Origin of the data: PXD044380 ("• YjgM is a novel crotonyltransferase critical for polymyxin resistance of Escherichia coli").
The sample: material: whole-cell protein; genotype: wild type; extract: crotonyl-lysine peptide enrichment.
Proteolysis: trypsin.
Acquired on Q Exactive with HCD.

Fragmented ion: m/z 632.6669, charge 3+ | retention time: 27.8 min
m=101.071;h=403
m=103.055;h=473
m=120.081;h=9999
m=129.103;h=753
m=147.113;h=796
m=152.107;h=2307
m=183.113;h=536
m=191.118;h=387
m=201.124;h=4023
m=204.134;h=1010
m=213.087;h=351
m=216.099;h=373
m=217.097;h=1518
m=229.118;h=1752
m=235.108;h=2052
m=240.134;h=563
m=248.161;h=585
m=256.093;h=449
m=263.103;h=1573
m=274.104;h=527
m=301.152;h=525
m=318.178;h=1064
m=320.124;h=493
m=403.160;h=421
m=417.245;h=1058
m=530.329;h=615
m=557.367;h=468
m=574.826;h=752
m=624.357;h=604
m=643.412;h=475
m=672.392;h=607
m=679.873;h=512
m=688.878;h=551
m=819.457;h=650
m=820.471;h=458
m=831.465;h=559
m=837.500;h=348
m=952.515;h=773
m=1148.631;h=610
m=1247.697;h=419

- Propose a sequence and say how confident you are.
  1) FDGTVEVK(+68.03)DGHLIVNGK | almost certain, 99%

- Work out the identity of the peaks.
  120.081: immonium F, 129.103: y1-18, 147.113: y1, 183.113: int TV-18, 201.124: int TV, 204.134: y2, 229.118: int VE, 235.108: a2, 256.093: int DGT-18, 263.103: b2, 274.104: int DGT, 301.152: y3-17, 318.178: y3, 320.124: b3, 403.160: b4-18, 417.245: y4, 530.329: y5, 574.826: y10^2, 624.357: y11^2, 643.412: y6, 679.873: y12-18^2, 688.878: y12^2, 820.471: y8-17, 837.500: y8, 952.515: y9, 1148.631: y10, 1247.697: y11

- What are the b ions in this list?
  b2 and b3.

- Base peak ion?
  At m/z 120.081: immonium F, corresponding to the immonium ion of phenylalanine.

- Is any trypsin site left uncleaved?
  Missed cleavages: none.